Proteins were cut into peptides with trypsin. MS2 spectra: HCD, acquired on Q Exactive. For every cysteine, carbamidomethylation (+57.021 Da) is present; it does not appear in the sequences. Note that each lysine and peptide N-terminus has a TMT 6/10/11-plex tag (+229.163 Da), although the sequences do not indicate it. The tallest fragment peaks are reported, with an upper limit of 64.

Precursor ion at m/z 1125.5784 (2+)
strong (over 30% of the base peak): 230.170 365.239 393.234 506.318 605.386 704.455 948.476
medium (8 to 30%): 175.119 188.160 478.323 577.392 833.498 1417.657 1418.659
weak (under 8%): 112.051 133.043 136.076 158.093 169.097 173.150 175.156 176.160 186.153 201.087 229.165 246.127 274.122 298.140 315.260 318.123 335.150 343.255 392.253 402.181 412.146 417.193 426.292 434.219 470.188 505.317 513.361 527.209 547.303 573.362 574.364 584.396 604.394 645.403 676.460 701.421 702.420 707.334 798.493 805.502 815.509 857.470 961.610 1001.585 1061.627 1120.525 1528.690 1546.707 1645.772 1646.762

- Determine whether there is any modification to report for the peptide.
  No, nothing to report.

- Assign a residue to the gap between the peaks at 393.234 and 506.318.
  Here the gap is 113.084, a match for leucine or isoleucine (L/I) with its residue mass of 113.084.

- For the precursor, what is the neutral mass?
  In daltons, 2249.142, from (m/z − 1.00728) × 2.

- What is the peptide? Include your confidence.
  1. YLVVEPAEGDGALCLVCR - 99%

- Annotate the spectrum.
  175.119 [y1], 335.150 [y2], 434.219 [y3], 547.303 [y4], 707.334 [y5], 948.476 [y8], 1120.525 [y10], 1417.657 [y13], 1546.707 [y14], 1645.772 [y15], 393.234 [b1], 506.318 [b2], 605.386 [b3], 704.455 [b4], 833.498 [b5], 1001.585 [b7], 158.093 [y1-NH3], 318.123 [y2-NH3], 417.193 [y3-NH3], 1528.690 [y14-H2O], 365.239 [a1], 478.323 [a2], 577.392 [a3], 676.460 [a4], 805.502 [a5], 169.097 [int PA], 201.087 [int AE], 246.127 [int LC-CO], 274.122 [int LC], 298.140 [int EPA], 402.181 [int GALC], 470.188 [int PAEGD], 527.209 [int PAEGDG], 133.043 [Imm-C(cam)], 136.076 [Imm-Y], 230.170 [intact tag], 1418.659 [y13 iso1], 1646.762 [y15 iso1]

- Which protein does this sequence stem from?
  EPM2A-interacting protein 1 (Epm2aip1, Q8VEH5), residues 26 to 43.